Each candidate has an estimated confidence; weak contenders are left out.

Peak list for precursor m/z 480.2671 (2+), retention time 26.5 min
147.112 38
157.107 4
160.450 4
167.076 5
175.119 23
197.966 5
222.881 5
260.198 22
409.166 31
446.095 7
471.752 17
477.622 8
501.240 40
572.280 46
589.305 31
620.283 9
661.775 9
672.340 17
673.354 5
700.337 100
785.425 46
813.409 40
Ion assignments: b6 (700.337), b5 (572.280), y7-H2O (785.425), b7 (813.409), b4 (501.240), y1 (147.112), y2 (260.198), a6 (672.340), precursor-NH3 2+ (471.752)
Candidate peptides:
  RNTEAQLK, fairly high, 95%
Mods: none | Formula: C39H70N14O14 | Precursor mass error: +0.1 ppm | Backbone bonds with an ion: 4 of 7 | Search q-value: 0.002 | Observed mass: 958.520 Da | Order not fixed by the main ion series: R1-E4

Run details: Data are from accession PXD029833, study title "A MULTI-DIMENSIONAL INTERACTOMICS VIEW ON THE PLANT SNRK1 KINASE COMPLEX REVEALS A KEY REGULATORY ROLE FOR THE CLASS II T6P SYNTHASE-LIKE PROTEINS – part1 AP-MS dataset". The biological material was derived from Arabidopsis thaliana. Proteolytic enzyme: trypsin.